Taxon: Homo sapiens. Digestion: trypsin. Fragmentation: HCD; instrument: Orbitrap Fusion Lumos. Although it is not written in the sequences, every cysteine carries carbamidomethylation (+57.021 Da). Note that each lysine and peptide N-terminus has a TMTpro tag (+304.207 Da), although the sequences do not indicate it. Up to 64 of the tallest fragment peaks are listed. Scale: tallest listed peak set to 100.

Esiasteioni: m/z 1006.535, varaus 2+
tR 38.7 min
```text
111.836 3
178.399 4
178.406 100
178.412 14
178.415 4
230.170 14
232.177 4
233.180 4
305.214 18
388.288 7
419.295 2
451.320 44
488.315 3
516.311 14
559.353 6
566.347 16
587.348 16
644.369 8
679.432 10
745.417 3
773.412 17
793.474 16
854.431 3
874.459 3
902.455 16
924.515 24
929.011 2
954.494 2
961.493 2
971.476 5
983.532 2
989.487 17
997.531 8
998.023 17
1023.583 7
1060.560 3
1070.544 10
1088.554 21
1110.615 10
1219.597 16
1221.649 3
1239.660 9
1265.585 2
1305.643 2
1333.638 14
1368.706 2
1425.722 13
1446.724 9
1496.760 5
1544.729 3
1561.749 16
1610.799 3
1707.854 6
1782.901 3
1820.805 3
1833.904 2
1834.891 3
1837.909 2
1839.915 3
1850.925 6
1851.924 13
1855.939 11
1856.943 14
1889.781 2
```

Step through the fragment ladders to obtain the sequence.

The precursor m/z of 1006.535 at charge 2+ translates to a neutral mass of 2011.055 Da.

y ladder, starting at 19.018 for water plus a proton, read from the C-terminus:
y1 451.320: +432.302 = K(+304.21)
y2 566.347: +115.027 = D
y3 679.432: +113.085 = L/I
y4 793.474: +114.042 = N
y5 924.515: +131.041 = M
y6 1023.583: +99.068 = V
y7 1110.615: +87.032 = S
y8 1239.660: +129.045 = E
y9 1368.706: +129.046 = E
y10 1425.722: +57.016 = G
y11 1496.760: +71.038 = A
y12 1610.799: +114.039 = N
Spacing between the final y ion and MH+: 401.26 = P with the terminal +304.21

Starting from a proton (1.007), the b series reads from the N-terminus:
b2 516.311: +515.304 = tentatively N + P, after taking off the terminal +304.21, order unknown
b3 587.348: +71.037 = A
b4 644.369: +57.021 = G
b5 773.412: +129.043 = E
b6 902.455: +129.043 = E
b7 989.487: +87.032 = S
b8 1088.554: +99.067 = V
b9 1219.597: +131.043 = M
b10 1333.638: +114.041 = N
b11 1446.724: +113.086 = L/I
b12 1561.749: +115.025 = D
Subtract the last b ion from the whole peptide (MH+, less water): 432.30 = K(+304.21)

Peptide matched to the spectrum: PNAGEESVMNLDK, computed mass 2011.054 Da. The mass differences alone cannot distinguish L from I.

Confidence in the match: very strong
Assignments: 451.320 is y(1); 924.515 is y(5); 1088.554 is b(8); 305.214 is cleaved tag; 998.023 is prec-NH3 2+; 773.412 is b(5); 989.487 is b(7); 1561.749 is b(12); 587.348 is b(3); 566.347 is y(2); 793.474 is y(4); 902.455 is b(6); 1219.597 is b(9); 516.311 is b(2); 1333.638 is b(10); 1425.722 is y(10); 1070.544 is b(8)-H2O; 679.432 is y(3); 1110.615 is y(7); 1446.724 is b(11); 1239.660 is y(8); 644.369 is b(4); 997.531 is prec-H2O 2+; 1023.583 is y(6); 559.353 is a(3); 1496.760 is y(11); 971.476 is b(7)-H2O; 1060.560 is a(8); 1544.729 is b(12)-NH3; 745.417 is a(5); 874.459 is a(6); 488.315 is a(2); 1610.799 is y(12); 1221.649 is y(8)-H2O; 1368.706 is y(9); 961.493 is a(7); 1305.643 is a(10)